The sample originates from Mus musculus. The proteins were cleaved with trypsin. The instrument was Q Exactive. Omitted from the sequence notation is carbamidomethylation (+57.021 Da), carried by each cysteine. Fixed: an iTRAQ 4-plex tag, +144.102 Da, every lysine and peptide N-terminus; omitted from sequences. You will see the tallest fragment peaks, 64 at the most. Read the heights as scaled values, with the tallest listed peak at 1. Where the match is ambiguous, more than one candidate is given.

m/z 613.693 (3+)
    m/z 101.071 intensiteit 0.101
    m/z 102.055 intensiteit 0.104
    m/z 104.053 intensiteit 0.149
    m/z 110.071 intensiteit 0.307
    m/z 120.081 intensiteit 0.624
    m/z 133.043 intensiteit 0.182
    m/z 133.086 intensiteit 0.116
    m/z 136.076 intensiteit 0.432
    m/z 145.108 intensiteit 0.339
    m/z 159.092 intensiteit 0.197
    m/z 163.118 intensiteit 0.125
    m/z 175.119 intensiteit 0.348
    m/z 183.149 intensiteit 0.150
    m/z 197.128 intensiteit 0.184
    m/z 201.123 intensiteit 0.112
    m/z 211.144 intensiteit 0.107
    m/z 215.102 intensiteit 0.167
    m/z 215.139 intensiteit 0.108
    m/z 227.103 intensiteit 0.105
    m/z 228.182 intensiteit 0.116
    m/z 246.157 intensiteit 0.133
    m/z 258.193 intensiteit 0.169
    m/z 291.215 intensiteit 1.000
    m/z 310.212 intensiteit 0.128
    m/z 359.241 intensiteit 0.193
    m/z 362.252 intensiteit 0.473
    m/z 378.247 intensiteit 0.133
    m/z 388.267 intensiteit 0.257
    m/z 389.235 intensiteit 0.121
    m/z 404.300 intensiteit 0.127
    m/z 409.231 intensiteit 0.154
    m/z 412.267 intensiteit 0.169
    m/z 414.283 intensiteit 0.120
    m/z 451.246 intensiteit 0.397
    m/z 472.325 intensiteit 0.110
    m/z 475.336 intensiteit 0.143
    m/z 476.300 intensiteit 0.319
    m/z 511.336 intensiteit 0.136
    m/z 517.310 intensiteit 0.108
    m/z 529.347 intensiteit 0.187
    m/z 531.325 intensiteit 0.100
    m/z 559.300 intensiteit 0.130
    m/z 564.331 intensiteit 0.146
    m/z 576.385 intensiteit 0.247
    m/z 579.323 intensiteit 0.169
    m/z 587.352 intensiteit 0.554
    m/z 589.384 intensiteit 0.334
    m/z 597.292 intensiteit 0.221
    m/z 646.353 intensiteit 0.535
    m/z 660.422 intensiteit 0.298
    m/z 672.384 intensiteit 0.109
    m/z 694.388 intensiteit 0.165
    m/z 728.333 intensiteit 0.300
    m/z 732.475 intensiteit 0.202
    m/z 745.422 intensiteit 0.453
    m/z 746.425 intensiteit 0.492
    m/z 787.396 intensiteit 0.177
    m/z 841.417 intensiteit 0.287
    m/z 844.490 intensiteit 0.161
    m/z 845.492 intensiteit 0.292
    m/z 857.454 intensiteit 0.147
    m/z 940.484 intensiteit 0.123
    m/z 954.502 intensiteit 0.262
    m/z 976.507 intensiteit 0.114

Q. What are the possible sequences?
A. FLALACSSLGVTIAK
Posterior probability: 99%

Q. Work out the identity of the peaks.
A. F immonium at 120.08; C(cam) immonium at 133.04; cleaved tag at 145.11; y1 at 291.22; y2 at 362.25; y3 at 475.34; b3 at 476.30; y4 at 576.39; b4 at 589.38; b5 at 660.42; y6 at 732.48; b8-H2O at 976.51